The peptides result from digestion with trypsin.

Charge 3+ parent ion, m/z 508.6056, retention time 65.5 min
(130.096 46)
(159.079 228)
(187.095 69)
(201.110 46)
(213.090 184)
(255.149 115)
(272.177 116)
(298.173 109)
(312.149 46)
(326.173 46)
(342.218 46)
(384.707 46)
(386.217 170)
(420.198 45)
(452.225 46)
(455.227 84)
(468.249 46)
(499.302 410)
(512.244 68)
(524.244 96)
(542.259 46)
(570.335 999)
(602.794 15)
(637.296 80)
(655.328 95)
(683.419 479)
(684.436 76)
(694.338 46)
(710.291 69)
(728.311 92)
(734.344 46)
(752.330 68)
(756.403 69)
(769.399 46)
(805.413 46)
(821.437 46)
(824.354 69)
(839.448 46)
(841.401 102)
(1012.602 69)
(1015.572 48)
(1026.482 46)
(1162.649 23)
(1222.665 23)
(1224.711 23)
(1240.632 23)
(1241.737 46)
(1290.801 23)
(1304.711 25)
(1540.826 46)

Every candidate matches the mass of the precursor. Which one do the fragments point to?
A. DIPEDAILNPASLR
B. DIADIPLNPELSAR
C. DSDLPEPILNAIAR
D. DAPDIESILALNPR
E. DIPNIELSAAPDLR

D. Matched b and y ion counts: 3 for A, 0 for B, 0 for C, 10 for D and 1 for E.

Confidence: 0.99
Ions assigned:
  159.079 a2
  213.090 int(PD)
  255.149 y2-NH3
  272.177 y2
  326.173 int(PDI)
  342.218 y6(2+)
  386.217 y3
  499.302 y4
  512.244 b5
  570.335 y5
  655.328 int(PDIESI)
  683.419 y6
  710.291 b7-H2O
  728.311 b7
  841.401 b8
  1012.602 y9
  1222.665 y11-H2O